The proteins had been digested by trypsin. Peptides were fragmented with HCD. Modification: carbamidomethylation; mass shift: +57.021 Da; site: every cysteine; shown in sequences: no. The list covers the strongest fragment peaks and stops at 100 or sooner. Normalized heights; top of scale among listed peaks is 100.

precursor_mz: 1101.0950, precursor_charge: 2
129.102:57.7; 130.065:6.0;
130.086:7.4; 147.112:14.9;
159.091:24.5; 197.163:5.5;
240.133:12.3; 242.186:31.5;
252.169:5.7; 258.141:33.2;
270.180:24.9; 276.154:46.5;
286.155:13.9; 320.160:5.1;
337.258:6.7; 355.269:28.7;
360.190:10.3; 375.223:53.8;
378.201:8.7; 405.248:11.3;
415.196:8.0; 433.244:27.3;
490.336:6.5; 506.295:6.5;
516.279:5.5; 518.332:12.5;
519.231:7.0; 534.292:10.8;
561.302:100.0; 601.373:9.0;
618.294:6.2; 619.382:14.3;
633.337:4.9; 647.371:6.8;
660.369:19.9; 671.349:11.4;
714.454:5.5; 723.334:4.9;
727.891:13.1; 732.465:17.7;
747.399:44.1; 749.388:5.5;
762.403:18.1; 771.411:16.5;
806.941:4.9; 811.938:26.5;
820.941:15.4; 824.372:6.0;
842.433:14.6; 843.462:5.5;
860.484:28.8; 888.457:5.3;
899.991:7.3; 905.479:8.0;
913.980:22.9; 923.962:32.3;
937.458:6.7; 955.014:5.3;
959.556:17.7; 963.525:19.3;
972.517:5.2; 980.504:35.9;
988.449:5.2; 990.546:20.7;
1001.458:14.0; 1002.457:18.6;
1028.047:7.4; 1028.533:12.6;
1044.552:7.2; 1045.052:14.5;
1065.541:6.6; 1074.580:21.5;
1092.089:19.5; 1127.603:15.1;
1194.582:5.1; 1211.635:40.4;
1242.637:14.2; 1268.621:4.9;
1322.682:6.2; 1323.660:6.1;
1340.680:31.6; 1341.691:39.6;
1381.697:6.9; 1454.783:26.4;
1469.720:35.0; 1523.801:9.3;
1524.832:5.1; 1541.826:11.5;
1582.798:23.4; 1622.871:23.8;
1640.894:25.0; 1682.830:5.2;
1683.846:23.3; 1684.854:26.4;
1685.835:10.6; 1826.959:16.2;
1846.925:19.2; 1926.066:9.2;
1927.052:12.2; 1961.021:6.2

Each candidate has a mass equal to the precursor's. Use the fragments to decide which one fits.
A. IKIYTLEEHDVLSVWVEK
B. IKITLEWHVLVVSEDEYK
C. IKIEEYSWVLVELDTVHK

A, sequence IKIYTLEEHDVLSVWVEK. Series b and y, matched ions: 39 for A, 8 for B and 8 for C.

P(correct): 0.99
Interpreted peaks: y1 147.11 | y2 276.15 | y3 375.22 | y4 561.30 | y5 660.37 | y6 747.40 | y7 860.48 | y8 959.56 | y9 1074.58 | y10 1211.64 | y11 1340.68 | y12 1469.72 | y13 1582.80 | y14 1683.85 | y14^2 842.43 | y15 1846.93 | y15^2 923.96 | y16^2 980.50 | y17^2 1044.55 | b2 242.19 | b3 355.27 | b4 518.33 | b5 619.38 | b6 732.47 | b8 990.55 | b9 1127.60 | b10 1242.64 | b11 1341.69 | b11^2 671.35 | b12 1454.78 | b12^2 727.89 | b13 1541.83 | b13^2 771.41 | b14 1640.89 | b14^2 820.94 | b15 1826.96 | b15^2 913.98 | b16^2 963.53 | b17^2 1028.05 | y1-H2O 129.10 | y1-NH3 130.09 | y2-H2O 258.14 | y7-NH3 843.46 | y11-H2O 1322.68 | y11-NH3 1323.66 | b3-H2O 337.26 | b5-H2O 601.37 | b6-H2O 714.45 | b13-H2O 1523.80 | b13-H2O^2 762.40 | b14-H2O 1622.87 | b14-H2O^2 811.94 | b15-NH3^2 905.48 | b16-NH3^2 955.01 | a4 490.34 | precursor-H2O^2 1092.09 | VW internal 286.16 | IYT-H2O internal 360.19 | IYT internal 378.20 | KIY internal 405.25 | WVE internal 415.20 | KIYT internal 506.30 | imm. W 159.09 | y17^2 iso1 1045.05 | y14 iso1 1684.85